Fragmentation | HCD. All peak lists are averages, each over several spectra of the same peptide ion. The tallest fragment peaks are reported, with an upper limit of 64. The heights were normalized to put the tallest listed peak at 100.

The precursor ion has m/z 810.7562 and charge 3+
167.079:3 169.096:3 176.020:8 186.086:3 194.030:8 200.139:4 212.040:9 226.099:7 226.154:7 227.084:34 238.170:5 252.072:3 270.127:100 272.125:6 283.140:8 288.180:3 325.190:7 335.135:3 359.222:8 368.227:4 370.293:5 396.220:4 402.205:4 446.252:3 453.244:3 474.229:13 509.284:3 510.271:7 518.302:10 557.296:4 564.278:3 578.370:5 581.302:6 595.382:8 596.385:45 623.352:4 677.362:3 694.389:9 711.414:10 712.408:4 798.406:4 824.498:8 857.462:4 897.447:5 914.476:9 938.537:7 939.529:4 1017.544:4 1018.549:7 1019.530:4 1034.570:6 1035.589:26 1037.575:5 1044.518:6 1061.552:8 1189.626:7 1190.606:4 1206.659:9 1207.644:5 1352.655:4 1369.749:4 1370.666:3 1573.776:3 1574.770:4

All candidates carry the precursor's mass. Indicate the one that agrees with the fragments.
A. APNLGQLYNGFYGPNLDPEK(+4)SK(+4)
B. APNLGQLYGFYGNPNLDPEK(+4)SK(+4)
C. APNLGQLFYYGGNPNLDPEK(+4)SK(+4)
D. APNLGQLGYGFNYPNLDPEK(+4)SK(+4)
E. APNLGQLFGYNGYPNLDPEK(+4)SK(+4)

B - APNLGQLYGFYGNPNLDPEK(+4)SK(+4). Matched fragment ions of the b and y series: 16 for A, 20 for B, 15 for C, 15 for D and 16 for E.

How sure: confident
Peak annotations: 169.096: b2 | 186.086: internal-GQ | 238.170: y2 | 283.140: b3 | 325.190: internal-PNL | 335.135: internal-YGN | 359.222: internal-PEK(+4) | 368.227: a4 | 370.293: y3 | 396.220: b4 | 446.252: internal-PEK(+4)S | 453.244: b5 | 509.284: y9-H2O^2 | 510.271: internal-PNLGQ | 518.302: y9^2 | 564.278: b6-NH3 | 578.370: y5-H2O | 581.302: b6 | 596.385: y5 | 623.352: internal-PNLGQL | 677.362: b7-NH3 | 694.389: b7 | 711.414: y6 | 712.408: y6 M+1 | 824.498: y7 | 857.462: b8 | 897.447: b9-NH3 | 914.476: b9 | 938.537: y8 | 939.529: y8 M+1 | 1018.549: y9-NH3 | 1035.589: y9 | 1044.518: b10-NH3 | 1061.552: b10 | 1189.626: y11-NH3 | 1206.659: y11 | 1207.644: y11 M+1 | 1369.749: y12 | 1573.776: y14 | 1574.770: y14 M+1